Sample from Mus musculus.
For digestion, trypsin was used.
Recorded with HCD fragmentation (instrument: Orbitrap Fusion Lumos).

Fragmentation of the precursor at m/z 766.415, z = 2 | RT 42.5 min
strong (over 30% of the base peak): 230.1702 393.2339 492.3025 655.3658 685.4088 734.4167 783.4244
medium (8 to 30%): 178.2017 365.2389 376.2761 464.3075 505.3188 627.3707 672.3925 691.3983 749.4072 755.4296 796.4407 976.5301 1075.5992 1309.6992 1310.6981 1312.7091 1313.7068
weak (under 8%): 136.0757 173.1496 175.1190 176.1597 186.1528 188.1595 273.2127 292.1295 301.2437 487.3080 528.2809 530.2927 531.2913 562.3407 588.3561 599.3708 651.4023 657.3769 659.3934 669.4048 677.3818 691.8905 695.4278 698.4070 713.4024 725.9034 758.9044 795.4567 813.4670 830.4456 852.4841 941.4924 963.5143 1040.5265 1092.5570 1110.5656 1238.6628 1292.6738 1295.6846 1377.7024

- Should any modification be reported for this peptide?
  Yes, the peptide has a TMT 6/10/11-plex tag on the N-terminus, oxidation on M6 and a TMT 6/10/11-plex tag on K8.

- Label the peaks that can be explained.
  - y1 +K(+229.16), 376.2761
- y2 +E, 505.3188
- y4 +PM(+15.99), 749.4072
- y6 +YQ, 1040.5265
- b1 +(+229.16)-Y, 393.2339
- b2 +V, 492.3025
- b3 +Y, 655.3658
- b4 +Q, 783.4244
- y2-H2O, 487.3080
- y3-CH4SO, 588.3561
- y4-CH4SO, 685.4088
- y5-CH4SO, 813.4670
- y6-CH4SO, 976.5301
- y7-CH4SO, 1075.5992
- b6-CH4SO, 963.5143
- b7-CH4SO, 1092.5570
- a1, 365.2389
- a2, 464.3075
- a3, 627.3707
- a4, 755.4296
- parent-CH4SO++, 734.4167
- Imm-Y, 136.0757
- cleaved tag, 230.1702

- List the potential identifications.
  (+229.16)-YVYQPM(+15.99)EK(+229.16) (prob. 0.99)

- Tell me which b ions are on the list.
  b1, b2, b3 and b4.

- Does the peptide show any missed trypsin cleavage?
  The peptide contains none.